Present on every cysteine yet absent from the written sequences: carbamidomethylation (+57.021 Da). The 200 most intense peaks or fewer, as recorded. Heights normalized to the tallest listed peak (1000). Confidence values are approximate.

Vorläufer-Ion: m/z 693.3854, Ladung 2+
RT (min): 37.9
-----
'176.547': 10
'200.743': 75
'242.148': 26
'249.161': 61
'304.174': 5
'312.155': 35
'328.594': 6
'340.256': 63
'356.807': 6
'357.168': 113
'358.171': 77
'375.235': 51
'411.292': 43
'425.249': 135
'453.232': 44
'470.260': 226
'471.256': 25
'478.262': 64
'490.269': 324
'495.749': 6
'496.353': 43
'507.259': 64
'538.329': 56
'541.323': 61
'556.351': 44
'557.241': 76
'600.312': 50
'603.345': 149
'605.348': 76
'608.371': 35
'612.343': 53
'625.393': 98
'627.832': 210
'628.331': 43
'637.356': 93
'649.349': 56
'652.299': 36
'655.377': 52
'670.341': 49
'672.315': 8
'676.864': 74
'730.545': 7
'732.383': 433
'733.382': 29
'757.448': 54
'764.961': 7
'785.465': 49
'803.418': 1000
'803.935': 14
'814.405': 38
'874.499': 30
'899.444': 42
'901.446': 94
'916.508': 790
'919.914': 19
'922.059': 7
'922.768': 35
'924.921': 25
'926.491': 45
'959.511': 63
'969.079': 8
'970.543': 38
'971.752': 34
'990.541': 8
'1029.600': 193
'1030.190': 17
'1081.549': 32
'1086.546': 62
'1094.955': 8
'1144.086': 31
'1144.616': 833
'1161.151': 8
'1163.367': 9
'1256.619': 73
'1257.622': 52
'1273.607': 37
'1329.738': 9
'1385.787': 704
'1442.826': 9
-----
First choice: IQDLLAEIDSIR (0.99)
Mods: none
Elemental formula: C60H104N16O21
Error: +0.0 ppm
Share of listed intensity explained: 58%
Cleavages seen: 8 of 11
Protein: Autophagy-related protein 11 (PDIGIT_LOCUS13639, A0A9W4UPC5)
Taxon: Periconia digitata
Observed mass: 1384.756 Da
Annotation: 375.235 -> y3 | 490.269 -> y4 | 603.345 -> y5 | 732.383 -> y6 | 803.418 -> y7 | 916.508 -> y8 | 1029.600 -> y9 | 1144.616 -> y10 | 242.148 -> b2 | 470.260 -> b4 | 627.832 -> y11-H2O^2 | 453.232 -> b4-NH3 | 637.356 -> b6-NH3 | 1081.549 -> b10-NH3 | 628.331 -> y11-H2O^2+i | 733.382 -> y6+i

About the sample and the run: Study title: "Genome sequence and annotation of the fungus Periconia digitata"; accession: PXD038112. Sample from Periconia digitata. Proteomic data were generated to support genome annotation of the fungus Periconia digitata, grown in several liquid media. Mycelium proteins were extracted sequentially with different buffers and analysed by LC-MS/MS. The peptides come from proteins digested with trypsin. MS/MS acquired on timsTOF Pro.